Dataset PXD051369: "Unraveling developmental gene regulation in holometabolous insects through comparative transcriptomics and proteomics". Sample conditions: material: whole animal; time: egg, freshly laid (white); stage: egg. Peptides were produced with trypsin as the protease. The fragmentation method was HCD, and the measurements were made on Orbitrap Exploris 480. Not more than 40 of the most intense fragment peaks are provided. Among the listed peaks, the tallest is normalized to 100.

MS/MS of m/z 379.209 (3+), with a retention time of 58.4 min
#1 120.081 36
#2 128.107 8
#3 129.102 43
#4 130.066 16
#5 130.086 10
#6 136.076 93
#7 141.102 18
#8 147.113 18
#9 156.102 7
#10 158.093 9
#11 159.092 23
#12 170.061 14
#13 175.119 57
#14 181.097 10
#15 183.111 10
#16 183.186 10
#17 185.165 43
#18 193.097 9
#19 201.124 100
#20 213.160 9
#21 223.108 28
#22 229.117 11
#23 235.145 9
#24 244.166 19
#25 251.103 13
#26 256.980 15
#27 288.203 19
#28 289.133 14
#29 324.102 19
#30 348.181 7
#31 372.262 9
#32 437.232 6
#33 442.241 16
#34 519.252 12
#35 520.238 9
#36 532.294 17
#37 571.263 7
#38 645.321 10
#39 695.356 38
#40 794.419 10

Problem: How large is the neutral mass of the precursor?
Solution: Mass (neutral) 1134.605 Da, computed as (m/z − 1.00728) × 3.

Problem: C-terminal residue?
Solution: The residue is lysine (K).

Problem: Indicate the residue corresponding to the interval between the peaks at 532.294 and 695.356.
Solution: Delta = 163.062; match: tyrosine (Y) (residue mass 163.063).

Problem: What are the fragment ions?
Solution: y1 +K at 147.113, y2 +P at 244.166, y3 +K at 372.262, y4 +C(+57.02) at 532.294, y5 +Y at 695.356, y5(2+) at 348.181, y6 +V at 794.419, b2 +DL at 229.117, y1-H2O at 129.102, y1-NH3 at 130.086, a2 at 201.124, internal LV-CO at 185.165, internal LV at 213.160, internal C(+57.02)K at 289.133, internal YC(+57.02) at 324.102, immonium Y at 136.076

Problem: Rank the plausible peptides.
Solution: DLLVYC(+57.02)KPK
Certainty: probable
Other possibilities: none close

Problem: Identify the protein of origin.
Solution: Ubiquitin carboxyl-terminal hydrolase 7 (A0A8R2C6P0), residues 878 to 886; the same sequence is also encoded elsewhere (other genes: 4).

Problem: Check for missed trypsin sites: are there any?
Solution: None were missed.